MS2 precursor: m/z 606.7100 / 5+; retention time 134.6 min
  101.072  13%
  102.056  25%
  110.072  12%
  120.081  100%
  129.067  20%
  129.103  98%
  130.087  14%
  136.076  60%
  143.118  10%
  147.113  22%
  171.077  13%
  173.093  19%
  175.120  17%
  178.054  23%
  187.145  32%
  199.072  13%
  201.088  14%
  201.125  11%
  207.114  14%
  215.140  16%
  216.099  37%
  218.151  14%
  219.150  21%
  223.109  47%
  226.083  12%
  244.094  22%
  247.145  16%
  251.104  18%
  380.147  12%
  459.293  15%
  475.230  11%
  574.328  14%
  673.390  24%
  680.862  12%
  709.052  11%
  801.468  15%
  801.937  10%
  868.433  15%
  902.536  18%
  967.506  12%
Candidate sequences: {"TNAEN[Deamidated]EFVTIKKDVDGAYMTKVDLQAK": "65%", "TNAENEFVTIKKDVDGAYMTKVDLQAK selected as M+1": "25%"}
Deamidation and a 13C precursor both add about 1 Da.
Protein match: Keratin, type II cytoskeletal 1 (KRT1, P04264)
Measured neutral mass: 3028.514 Da
Interpreted peaks (first sequence): imm F at 120.081, y1-H2O+ at 129.103, imm Y at 136.076, b2+ at 216.099, imm E at 102.056, y6+ at 673.390, int DGA at 244.094, y1+ at 147.113, y8+ at 902.536, y4+ at 459.293, y1-NH3+ at 130.087, y5+ at 574.328, y2+ at 218.151, imm Q at 101.072, b2-NH3+ at 199.072, y2-NH3+ at 201.125

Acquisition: Sampled organism(s): Homo sapiens. Experimental condition: material: peripheral blood mononuclear cells; treatment: inflammatory stimulation; extract: cytoplasmic protein fraction; method: Q Exactive, shotgun LC-MS/MS. Proteolysis: trypsin. Fragment ions were generated by HCD.